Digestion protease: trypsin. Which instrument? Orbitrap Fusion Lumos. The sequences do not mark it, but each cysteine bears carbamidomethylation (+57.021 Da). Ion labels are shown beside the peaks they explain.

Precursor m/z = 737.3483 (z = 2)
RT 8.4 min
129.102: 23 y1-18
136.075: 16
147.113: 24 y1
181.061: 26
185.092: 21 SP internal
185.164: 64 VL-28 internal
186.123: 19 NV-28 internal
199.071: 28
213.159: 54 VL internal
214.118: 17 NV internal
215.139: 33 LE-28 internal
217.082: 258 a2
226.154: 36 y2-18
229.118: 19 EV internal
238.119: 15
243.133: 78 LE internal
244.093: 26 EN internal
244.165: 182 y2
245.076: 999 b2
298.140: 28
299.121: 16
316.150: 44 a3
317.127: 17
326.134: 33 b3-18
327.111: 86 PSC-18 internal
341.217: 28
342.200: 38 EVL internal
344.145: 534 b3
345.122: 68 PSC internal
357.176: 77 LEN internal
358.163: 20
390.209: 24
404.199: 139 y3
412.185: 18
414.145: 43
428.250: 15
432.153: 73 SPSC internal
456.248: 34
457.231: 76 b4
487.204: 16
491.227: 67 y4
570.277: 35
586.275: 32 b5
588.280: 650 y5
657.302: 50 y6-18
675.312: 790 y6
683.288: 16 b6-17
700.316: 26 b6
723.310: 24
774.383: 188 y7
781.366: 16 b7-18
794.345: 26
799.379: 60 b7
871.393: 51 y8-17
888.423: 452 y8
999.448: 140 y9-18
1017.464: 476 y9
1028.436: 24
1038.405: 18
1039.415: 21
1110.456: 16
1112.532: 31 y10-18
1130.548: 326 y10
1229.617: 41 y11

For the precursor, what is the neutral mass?
Neutral mass = 2 × (m/z − 1.00728) = 1472.682 Da.

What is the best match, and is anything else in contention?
{"DEVLENVSPSCPK": 0.99}

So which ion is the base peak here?
The peak at m/z 245.076 is b2: the first 2 residues (DE), charge 1+.

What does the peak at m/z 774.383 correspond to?
m/z: 774.383 | Ion: y7 | Description: the last 7 residues (VSPSCPK), charge 1+